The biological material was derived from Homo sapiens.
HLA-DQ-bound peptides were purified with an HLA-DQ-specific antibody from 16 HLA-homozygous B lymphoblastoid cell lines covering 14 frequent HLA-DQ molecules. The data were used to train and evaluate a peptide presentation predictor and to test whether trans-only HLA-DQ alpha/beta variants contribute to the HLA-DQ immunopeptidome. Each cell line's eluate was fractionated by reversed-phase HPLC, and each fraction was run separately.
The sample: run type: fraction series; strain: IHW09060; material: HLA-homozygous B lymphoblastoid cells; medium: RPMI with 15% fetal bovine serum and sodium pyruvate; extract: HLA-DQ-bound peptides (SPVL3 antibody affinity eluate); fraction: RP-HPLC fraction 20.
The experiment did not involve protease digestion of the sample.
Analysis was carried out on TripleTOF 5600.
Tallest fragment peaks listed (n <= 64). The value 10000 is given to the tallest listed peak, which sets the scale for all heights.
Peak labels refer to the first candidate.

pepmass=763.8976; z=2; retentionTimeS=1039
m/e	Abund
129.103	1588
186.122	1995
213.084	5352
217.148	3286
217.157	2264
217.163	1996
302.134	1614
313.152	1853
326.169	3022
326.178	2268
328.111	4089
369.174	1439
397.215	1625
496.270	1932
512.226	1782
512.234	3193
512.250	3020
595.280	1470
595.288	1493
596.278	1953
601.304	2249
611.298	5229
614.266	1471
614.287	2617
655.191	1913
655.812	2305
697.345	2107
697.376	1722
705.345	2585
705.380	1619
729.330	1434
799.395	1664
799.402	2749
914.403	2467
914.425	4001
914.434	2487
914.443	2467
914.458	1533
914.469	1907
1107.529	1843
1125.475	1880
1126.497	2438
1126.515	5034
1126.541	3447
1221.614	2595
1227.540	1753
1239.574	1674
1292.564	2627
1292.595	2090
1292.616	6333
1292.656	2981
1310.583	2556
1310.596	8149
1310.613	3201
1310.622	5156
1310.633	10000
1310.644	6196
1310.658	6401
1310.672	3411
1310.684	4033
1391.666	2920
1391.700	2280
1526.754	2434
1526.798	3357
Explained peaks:
mz,ion
217.157,y2 +VV
914.469,y9
186.122,b2 +GK
512.250,b5 +DPN
799.395,b8 +TSV
914.425,b9 +D
1126.497,b11 +PD
1239.574,b12 +L
1310.622,b13 +A
655.812,b13++
705.345,b14++ +V
595.280,b6-H2O
596.278,b6-NH3
611.298,b12-H2O++
1292.616,b13-H2O
1391.666,b14-H2O
1526.754,parent
302.134,int(SVD)
313.152,int(PNT)
326.169,int(PDL)
328.111,int(DPD)
496.270,int(PDLAV)
Sequence: GKDPNTSVDPDLAVV (99%)
Theoretical neutral mass: 1525.7624 Da; Precursor error: +11.9 ppm; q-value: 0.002; Precursor neutral mass: 1525.781 Da; Residues whose order the peaks leave open: G1-K2, D3-N5, S7-V8, P10-D11